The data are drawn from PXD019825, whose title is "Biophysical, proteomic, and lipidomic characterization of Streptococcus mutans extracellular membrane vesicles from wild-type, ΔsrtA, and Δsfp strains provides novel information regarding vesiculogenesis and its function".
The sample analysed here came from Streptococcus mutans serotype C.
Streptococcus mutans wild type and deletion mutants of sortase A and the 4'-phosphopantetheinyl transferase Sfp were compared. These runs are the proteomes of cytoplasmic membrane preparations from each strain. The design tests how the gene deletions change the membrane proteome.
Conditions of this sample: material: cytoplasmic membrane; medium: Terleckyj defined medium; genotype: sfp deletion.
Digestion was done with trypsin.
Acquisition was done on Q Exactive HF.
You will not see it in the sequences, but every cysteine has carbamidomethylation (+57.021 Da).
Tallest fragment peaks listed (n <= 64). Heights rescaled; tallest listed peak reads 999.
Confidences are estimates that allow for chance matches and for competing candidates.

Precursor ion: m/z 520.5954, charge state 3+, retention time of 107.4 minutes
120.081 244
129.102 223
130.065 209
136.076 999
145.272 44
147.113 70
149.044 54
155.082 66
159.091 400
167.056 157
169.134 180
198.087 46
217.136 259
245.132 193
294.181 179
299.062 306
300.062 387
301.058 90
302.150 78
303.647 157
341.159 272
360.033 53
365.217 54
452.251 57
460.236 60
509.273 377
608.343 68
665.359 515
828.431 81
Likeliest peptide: IMFPGWYGVGSAFK [0.99]
Calculated monoisotopic mass: 1558.7643 Da; Share of listed intensity explained: 70%; From protein: Phosphoenolpyruvate carboxylase (ppc, Q8DV10); Position in protein: 753-766; Species: Streptococcus mutans; Measured neutral mass: 1558.764 Da; Order not shown by the fragments: I1-M2, F3-W6
Labelled peaks:
* 147.11 = y1
* 294.18 = y2
* 365.22 = y3
* 452.25 = y4
* 509.27 = y5
* 608.34 = y6
* 665.36 = y7
* 828.43 = y8
* 245.13 = b2
* 129.10 = y1-H2O
* 217.14 = a2
* 155.08 = int. PG
* 302.15 = int. FPG
* 341.16 = int. PGW
* 120.08 = Imm-F
* 136.08 = Imm-Y
* 159.09 = Imm-W